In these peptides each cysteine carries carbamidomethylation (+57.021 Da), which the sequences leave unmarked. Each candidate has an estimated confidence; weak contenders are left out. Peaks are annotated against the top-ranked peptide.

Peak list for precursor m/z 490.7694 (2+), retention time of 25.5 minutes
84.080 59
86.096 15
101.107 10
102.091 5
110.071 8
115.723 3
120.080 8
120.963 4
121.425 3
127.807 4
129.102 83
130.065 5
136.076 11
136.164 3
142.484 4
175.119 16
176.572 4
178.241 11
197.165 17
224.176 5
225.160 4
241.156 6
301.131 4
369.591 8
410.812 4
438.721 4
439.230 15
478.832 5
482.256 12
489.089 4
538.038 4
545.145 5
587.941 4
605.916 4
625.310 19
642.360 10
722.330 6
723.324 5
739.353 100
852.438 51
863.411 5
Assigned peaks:
y1 +R	175.12
y3 +YT	439.23
y4 +W	625.31
y5 +N	739.35
y6 +I	852.44
y5-NH3	722.33
b2-H2O	224.18
b2-NH3	225.16
a1	101.11
parent-NH3^2+	482.26
int(NW)	301.13
imm K-NH3	84.08
imm L/I	86.10
imm Y	136.08
Proposed peptide: KINWYTR [near certain]
Molecular formula: C46H69N13O11
Theoretical neutral mass: 979.5240 Da
Mass error: +0.3 ppm
Bonds covered: 5 of 6
Protein match: Protein translocase subunit SecY (secY, A0A0H5B617)
Position in protein: 113-119
Order taken from the database: Y5-T6

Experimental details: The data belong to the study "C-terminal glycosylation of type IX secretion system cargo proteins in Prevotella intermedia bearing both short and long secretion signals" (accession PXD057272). Taxonomy: Prevotella intermedia ATCC 25611 = DSM 20706. The sample: strain: ATCC 25611; medium: brain-heart infusion and tryptic soy broth with hemin, vitamin K and cysteine; time: 24 h growth. Proteolytic enzyme: trypsin. Spectra from Orbitrap Fusion Lumos.